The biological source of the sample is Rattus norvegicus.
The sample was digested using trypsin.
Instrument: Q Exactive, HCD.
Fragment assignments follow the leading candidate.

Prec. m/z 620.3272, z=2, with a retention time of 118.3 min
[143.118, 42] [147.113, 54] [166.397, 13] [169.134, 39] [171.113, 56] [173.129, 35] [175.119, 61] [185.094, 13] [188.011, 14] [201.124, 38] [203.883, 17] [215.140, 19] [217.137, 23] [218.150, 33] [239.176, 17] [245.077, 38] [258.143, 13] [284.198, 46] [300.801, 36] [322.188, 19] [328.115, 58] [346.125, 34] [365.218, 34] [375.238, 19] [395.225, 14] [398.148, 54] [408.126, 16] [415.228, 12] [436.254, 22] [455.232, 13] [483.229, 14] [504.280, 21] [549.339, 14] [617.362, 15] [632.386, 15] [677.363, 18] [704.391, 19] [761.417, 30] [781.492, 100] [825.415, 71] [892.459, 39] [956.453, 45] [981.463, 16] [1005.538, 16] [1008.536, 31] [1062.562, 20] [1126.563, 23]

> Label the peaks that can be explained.
y(1) = 147.113; y(2) = 218.150; y(3) = 365.218; y(4) = 436.254; y(5) = 549.339; y(7) = 825.415; y(8) = 956.453; y(10) = 1126.563; b(2) = 171.113; b(3) = 284.198; y(2)-NH3 = 201.124; y(7)-CH4SO = 761.417; y(8)-CH4SO = 892.459; y(9)-CH4SO = 1005.538; y(10)-CH4SO = 1062.562; a(2) = 143.118; int MEM[Oxidation] = 408.126

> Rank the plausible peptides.
* LGLMEM[Oxidation]IAFAK [0.99]

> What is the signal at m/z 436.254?
The peak at m/z 436.254 is y(4): the last 4 residues (AFAK), charge 1+.

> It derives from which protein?
Glycerol-3-phosphate dehydrogenase [NAD(+)], cytoplasmic (Gpd1, O35077), residues 230 to 240; the same sequence is also encoded elsewhere (other genes: 2).

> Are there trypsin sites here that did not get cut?
None.